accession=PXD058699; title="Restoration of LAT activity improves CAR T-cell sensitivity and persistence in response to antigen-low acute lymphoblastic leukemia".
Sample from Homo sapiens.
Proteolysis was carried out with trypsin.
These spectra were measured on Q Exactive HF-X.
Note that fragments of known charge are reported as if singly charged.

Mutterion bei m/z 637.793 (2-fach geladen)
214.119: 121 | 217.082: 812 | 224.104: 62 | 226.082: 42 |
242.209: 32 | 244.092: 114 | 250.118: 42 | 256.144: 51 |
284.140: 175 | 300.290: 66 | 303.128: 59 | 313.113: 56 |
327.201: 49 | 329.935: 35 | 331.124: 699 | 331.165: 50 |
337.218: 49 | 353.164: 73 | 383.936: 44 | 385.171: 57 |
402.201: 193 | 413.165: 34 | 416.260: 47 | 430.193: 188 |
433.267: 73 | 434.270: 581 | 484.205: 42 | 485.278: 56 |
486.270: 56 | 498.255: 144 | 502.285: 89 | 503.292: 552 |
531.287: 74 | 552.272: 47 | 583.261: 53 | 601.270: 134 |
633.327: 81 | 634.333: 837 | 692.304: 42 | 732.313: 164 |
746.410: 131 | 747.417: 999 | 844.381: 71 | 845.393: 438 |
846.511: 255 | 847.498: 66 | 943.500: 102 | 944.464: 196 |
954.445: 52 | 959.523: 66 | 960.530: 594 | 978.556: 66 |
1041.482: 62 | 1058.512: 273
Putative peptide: SENVLMS(ph)PWK(+4)
Confidence: 99%
Mods: phosphorylation on S7 and a SILAC label on K10
Explained intensity: 79%
Bonds covered: 7 of 9
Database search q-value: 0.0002
Protein: Protein TASOR 2 (TASOR2, Q5VWN6)
Location: 13-22
Organism: Homo sapiens
Neutral mass: 1273.571 Da
Order not shown by the fragments: S1-E2, W9-K10
Peak annotations:
214.119  NV internal
217.082  b2
226.082  EN-H2O internal
244.092  EN internal
256.144  PW-CO internal
284.140  PW internal
303.128  a3
313.113  b3-H2O
327.201  NVL internal
331.124  b3
337.218  y2
402.201  a4
413.165  b4-NH3
416.260  y3-H2O
430.193  b4
434.270  y3
503.292  y4-H3PO4
583.261  y4-H2O
601.270  y4
634.333  y5-H3PO4
732.313  y5
747.417  y6-H3PO4
845.393  y6
944.464  y7
960.530  y8-H3PO4
1041.482  y8-NH3
1058.512  y8